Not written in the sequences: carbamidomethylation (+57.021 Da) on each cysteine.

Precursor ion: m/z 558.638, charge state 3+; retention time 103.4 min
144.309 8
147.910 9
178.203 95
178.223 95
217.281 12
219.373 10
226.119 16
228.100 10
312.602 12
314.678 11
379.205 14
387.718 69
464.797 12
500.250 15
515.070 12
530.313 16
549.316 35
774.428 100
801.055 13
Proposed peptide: LSNNALSSLPQGVFAR
Estimated confidence: 60%
Close rivals: none
Observed mass: 1672.892 Da
Interpreted peaks:
226.119 → internal PQ
379.205 → y7-NH3++
387.718 → y7++
500.250 → b5
549.316 → y5
774.428 → y7

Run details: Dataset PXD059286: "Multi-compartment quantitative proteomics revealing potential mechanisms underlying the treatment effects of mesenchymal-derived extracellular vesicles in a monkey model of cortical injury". Sample: Macaca mulatta. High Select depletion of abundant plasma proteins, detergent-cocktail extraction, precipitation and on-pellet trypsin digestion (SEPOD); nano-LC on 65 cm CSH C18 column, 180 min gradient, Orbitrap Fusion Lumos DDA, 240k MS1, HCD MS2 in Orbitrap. The sample: material: depleted plasma; health: cortical injury of primary motor cortex; time: 14 days after injury (before second infusion). The digesting enzyme was trypsin. Instrument and fragmentation method: Orbitrap Fusion Lumos, HCD.